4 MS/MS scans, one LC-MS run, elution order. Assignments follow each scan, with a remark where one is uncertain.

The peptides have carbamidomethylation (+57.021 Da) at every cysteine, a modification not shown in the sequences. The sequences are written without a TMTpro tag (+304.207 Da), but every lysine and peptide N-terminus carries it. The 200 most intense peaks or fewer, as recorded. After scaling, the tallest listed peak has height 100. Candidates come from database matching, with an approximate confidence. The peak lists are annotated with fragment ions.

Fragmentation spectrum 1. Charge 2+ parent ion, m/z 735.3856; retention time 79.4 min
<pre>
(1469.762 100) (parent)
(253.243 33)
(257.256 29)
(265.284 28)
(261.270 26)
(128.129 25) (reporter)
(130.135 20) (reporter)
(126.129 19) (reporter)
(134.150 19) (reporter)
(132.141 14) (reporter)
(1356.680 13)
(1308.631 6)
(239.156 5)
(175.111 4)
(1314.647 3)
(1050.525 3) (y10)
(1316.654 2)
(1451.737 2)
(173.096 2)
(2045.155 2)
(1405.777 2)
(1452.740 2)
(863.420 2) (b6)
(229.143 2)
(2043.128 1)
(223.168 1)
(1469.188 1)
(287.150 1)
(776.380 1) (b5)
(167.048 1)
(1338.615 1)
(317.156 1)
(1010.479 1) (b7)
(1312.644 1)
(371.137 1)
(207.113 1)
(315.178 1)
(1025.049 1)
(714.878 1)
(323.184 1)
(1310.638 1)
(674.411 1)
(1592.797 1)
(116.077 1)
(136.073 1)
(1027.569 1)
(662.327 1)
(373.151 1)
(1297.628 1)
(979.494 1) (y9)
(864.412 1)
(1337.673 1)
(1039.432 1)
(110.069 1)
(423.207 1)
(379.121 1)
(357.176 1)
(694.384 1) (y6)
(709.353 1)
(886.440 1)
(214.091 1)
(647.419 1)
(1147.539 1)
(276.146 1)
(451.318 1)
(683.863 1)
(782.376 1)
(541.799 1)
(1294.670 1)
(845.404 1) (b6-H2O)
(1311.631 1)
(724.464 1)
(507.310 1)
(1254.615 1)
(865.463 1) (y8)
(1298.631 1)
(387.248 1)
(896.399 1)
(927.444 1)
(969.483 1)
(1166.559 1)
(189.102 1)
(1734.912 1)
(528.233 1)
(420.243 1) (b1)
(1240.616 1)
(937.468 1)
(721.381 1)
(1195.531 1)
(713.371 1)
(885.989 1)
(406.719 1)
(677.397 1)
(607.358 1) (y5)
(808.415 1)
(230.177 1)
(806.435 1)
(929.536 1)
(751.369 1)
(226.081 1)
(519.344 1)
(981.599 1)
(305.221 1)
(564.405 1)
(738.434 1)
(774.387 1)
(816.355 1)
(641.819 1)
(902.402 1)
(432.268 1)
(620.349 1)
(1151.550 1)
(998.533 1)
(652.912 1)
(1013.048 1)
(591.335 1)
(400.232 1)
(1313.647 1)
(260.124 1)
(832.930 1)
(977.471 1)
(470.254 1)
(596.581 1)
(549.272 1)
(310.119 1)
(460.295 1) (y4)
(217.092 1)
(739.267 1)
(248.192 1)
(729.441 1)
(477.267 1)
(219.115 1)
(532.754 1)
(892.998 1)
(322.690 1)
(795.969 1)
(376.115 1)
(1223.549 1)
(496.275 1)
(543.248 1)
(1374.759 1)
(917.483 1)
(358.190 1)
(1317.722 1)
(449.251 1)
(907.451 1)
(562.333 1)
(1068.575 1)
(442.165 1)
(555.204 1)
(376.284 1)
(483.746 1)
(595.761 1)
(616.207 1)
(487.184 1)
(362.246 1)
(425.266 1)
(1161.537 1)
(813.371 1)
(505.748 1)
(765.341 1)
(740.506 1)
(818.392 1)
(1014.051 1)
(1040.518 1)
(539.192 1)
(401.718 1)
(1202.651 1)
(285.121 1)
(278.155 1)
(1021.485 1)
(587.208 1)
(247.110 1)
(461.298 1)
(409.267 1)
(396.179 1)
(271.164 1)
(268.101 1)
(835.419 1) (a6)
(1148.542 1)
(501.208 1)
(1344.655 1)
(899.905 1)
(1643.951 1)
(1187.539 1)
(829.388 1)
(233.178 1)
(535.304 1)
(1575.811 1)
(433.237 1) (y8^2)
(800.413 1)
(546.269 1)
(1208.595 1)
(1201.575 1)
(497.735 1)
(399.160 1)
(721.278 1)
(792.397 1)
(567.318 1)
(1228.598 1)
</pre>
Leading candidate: DANGNSFATRL, fairly high, 85%; another sequence or form, very low, 15%
Theoretical neutral mass: 1468.7595 Da

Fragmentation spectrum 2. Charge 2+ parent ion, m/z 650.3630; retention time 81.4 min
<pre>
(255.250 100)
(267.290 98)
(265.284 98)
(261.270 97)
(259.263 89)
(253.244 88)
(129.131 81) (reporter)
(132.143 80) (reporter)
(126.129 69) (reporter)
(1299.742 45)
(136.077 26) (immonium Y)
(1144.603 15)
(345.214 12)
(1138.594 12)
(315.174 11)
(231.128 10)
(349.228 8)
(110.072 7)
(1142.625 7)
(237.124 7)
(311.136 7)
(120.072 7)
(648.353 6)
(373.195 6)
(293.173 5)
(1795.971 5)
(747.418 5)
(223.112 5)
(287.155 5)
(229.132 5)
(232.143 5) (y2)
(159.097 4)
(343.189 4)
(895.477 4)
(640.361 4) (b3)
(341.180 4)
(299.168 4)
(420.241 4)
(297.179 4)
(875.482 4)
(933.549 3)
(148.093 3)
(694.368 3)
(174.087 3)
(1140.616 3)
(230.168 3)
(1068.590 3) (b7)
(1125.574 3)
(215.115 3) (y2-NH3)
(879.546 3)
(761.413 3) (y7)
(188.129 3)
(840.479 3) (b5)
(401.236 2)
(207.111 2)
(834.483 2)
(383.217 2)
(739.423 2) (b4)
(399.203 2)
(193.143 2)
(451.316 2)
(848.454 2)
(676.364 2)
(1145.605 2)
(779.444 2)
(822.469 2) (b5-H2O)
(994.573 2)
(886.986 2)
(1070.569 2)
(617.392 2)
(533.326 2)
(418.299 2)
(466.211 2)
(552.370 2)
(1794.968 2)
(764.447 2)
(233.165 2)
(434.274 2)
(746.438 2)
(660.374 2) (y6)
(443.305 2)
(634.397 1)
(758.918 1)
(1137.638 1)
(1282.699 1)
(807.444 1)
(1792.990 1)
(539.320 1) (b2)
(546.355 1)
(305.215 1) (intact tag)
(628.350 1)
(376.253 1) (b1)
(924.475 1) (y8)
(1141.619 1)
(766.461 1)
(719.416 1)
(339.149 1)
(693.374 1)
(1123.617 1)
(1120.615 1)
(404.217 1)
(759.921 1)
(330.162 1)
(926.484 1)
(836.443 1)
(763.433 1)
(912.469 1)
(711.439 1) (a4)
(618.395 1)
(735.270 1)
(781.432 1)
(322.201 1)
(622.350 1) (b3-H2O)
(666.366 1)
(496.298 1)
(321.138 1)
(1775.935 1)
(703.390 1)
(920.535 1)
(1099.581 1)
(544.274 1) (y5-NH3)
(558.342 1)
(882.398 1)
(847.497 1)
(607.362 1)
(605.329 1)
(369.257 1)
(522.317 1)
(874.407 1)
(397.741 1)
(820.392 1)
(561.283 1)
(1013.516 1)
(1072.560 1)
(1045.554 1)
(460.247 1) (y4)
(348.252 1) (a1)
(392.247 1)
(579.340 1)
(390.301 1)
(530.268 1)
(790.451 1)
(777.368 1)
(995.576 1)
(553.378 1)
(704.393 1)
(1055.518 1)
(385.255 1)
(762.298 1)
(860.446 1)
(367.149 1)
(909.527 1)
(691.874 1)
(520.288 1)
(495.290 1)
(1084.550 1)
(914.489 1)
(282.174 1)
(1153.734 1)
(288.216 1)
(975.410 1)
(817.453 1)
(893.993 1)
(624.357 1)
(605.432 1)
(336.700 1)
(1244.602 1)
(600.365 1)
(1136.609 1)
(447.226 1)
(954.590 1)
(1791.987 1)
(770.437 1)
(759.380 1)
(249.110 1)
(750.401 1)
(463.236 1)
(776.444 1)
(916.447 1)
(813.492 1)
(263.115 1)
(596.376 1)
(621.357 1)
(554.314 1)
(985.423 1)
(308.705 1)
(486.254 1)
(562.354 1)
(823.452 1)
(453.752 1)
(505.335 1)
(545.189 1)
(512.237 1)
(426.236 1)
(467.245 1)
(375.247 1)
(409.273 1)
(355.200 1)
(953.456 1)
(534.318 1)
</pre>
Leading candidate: AYTVTLDGR, medium, 65%; another sequence or form, very low, 35%

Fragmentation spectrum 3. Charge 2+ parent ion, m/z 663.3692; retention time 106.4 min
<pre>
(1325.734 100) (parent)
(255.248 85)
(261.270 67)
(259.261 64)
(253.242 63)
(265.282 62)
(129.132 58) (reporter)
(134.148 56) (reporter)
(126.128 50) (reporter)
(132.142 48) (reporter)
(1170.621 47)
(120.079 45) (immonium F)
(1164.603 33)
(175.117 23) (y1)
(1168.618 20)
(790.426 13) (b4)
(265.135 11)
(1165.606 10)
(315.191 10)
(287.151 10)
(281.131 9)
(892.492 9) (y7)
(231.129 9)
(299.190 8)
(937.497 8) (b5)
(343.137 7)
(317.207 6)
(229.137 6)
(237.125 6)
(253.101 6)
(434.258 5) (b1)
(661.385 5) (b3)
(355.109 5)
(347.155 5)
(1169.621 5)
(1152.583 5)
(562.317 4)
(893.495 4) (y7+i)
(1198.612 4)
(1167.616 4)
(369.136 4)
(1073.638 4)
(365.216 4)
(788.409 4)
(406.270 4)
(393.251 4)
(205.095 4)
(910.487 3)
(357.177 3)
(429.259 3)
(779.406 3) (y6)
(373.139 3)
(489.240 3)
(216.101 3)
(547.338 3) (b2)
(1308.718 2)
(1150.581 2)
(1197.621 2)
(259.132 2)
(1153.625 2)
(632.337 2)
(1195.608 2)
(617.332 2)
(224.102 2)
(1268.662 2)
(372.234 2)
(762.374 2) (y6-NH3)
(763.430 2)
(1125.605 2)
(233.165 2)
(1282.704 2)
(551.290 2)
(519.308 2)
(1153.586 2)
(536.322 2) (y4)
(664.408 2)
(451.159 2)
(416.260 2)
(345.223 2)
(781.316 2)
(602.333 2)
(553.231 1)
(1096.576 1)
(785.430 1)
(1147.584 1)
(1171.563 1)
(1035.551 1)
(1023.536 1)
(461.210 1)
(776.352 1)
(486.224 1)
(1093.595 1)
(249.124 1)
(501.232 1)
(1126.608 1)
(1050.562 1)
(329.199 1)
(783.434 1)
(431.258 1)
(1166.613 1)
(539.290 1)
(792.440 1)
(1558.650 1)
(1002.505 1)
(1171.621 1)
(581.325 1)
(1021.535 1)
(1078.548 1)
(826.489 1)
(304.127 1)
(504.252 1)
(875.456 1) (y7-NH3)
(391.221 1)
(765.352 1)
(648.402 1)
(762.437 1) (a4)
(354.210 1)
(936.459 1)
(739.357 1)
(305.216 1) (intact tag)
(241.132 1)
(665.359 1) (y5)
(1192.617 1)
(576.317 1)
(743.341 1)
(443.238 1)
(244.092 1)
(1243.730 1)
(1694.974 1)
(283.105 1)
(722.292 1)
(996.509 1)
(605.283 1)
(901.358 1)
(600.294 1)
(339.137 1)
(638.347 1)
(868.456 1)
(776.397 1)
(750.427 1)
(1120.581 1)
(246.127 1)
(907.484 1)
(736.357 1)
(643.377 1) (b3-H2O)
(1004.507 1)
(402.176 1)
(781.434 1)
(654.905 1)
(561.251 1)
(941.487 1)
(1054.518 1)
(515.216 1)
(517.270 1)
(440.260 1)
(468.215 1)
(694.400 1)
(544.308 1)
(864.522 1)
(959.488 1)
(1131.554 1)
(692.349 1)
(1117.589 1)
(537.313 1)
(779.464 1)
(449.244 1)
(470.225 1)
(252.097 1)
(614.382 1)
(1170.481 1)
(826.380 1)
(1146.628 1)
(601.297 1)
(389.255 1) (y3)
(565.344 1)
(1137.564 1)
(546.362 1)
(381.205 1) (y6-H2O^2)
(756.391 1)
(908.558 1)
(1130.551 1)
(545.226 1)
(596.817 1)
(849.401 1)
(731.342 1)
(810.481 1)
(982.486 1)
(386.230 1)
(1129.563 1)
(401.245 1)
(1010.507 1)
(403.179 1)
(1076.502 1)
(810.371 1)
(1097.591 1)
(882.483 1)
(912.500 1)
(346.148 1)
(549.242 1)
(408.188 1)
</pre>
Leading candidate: ELNEFLTR, fairly high, 85%; another sequence or form, very low, 15%
Theoretical neutral mass: 1324.7312 Da

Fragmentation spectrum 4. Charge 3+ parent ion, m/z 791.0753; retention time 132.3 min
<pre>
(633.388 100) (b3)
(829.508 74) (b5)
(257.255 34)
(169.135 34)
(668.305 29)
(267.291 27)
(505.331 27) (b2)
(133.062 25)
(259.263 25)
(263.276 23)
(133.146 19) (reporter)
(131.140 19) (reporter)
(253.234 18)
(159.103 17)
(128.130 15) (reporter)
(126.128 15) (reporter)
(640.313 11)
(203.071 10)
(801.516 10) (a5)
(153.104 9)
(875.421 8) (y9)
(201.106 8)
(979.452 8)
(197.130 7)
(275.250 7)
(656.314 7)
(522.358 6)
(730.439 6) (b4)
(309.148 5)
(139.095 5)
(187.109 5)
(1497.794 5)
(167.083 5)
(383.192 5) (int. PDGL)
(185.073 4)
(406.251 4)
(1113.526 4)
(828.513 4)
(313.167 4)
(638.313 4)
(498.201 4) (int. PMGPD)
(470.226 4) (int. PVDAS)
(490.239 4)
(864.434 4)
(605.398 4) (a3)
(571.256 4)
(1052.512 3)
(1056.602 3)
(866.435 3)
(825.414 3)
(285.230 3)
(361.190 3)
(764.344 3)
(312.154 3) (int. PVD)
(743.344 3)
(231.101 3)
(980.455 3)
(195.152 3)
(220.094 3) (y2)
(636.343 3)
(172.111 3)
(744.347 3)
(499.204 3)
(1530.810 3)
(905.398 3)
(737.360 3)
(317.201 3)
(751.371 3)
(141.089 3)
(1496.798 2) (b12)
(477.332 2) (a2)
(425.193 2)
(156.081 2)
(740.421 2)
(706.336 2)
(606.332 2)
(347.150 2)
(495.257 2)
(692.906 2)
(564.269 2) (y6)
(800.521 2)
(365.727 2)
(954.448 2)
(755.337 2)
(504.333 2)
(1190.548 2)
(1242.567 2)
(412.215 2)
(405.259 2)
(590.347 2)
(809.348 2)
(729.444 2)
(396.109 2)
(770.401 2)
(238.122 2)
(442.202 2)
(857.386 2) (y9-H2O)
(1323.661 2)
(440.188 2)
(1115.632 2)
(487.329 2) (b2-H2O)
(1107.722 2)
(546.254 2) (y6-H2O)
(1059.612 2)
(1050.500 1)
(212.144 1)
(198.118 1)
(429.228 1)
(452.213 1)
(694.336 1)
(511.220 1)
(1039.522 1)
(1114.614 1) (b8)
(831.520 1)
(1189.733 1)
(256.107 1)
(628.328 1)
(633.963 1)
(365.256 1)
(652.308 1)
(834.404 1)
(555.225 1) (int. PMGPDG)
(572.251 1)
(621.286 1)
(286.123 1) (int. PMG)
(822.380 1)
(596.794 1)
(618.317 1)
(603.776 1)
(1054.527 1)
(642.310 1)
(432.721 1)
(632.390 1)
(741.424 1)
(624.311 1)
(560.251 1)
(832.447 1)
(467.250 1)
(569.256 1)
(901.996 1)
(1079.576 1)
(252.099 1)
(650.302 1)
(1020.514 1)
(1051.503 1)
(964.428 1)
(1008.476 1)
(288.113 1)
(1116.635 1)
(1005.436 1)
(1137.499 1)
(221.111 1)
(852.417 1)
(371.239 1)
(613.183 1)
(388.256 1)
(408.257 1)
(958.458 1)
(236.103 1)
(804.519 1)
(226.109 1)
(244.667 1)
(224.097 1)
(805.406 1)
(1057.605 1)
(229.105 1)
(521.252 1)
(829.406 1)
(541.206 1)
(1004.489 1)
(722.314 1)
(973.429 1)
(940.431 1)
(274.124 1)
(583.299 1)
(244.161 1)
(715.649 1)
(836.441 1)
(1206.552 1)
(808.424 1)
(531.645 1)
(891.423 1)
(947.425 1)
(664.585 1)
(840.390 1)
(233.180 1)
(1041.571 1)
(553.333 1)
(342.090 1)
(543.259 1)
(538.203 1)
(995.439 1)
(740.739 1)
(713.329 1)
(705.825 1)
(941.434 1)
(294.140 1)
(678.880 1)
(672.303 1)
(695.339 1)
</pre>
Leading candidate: TVQPVPMGPDGLPVDASSVSN, fairly high, 85%; another sequence or form, very low, 15%
Theoretical neutral mass: 2370.2062 Da

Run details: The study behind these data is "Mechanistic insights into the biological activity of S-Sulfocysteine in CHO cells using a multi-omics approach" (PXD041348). The specimen is from Cricetulus griseus. The study examines how S-sulfocysteine, a cysteine derivative used in feeds, is taken up and metabolized by antibody-producing CHO-K1 GS cells during a fed-batch process. Cells fed cysteine or S-sulfocysteine were sampled over culture days for metabolomics and TMT-based proteomics. These runs are high-pH fractions of one TMT-multiplexed day-10 proteome sample. The protease here was trypsin. The spectra were recorded on timsTOF Pro.